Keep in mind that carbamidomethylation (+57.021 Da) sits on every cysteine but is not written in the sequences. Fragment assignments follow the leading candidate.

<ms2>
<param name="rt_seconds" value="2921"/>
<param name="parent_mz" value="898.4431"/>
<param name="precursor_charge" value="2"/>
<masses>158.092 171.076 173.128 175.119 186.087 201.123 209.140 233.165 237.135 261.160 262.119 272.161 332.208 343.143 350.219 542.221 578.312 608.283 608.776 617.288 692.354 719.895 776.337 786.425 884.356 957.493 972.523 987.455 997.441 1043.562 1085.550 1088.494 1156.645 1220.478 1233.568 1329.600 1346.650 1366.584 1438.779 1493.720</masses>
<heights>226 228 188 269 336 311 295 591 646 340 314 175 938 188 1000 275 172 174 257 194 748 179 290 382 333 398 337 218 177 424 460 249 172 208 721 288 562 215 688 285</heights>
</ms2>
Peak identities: 158.092 -> internal NA-CO; 186.087 -> internal NA; 209.140 -> a2; 233.165 -> internal LF-CO; 237.135 -> b2; 261.160 -> internal LF; 262.119 -> internal FN; 332.208 -> b3-H2O; 343.143 -> internal PMN; 350.219 -> b3; 542.221 -> internal PNTND; 578.312 -> b5; 608.283 -> b11-H2O^2; 608.776 -> b11-NH3^2; 617.288 -> b11^2; 692.354 -> b6; 1233.568 -> b11; 1346.650 -> b12; 1493.720 -> b13
Proposed peptides:
- HVIPMNPNTNDLFNAV: highly likely
Calculated mass: 1794.8723 Da
Precursor error: -0.4 ppm
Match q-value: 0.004
Protein: Plastin-2 (LCP1, P13796)
Protein's organism: Homo sapiens
Peptide ends: one end was not made by the enzyme
Residues whose order the peaks leave open: H1-V2, P4-M5, P7-D11, N14-V16

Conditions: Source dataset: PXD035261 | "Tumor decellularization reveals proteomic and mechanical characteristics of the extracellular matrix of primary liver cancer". This one is from Homo sapiens. Enzymatic digestion was performed using trypsin. Instrument: Orbitrap Fusion Lumos; fragmentation: HCD.